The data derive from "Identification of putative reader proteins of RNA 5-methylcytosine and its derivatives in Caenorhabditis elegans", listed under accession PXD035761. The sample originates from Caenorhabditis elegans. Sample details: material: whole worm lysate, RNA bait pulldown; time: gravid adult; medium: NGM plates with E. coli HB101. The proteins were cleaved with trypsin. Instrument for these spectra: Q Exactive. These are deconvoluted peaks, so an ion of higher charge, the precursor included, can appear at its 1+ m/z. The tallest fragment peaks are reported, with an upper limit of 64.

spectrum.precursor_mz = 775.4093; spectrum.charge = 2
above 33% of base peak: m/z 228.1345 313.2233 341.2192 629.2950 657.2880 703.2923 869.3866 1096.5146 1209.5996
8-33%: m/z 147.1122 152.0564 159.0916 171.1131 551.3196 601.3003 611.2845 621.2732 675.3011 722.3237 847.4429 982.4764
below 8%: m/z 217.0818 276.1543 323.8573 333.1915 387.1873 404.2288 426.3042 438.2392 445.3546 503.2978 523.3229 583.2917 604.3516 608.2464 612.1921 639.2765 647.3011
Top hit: IGGLINIFTSEEEK
Assignment confidence: secure
Could also be: none
Calculated mass: 1548.8035 Da
Precursor mass error: +0.3 ppm
Protein match: Ribosomal RNA processing protein 1 homolog (rrp-1, Q18674)
Location: 76-89
Neutral mass: 1548.804 Da
Fragment ions: y1 at 147.11, y2 at 276.15, y5 at 621.27, y6 at 722.32, y7 at 869.39, y8 at 982.48, y9 at 1096.51, y10 at 1209.60, b2 at 171.11, b3 at 228.13, b4 at 341.22, y3-H2O at 387.19, b6-NH3 at 551.32, a4 at 313.22, int. SE at 217.08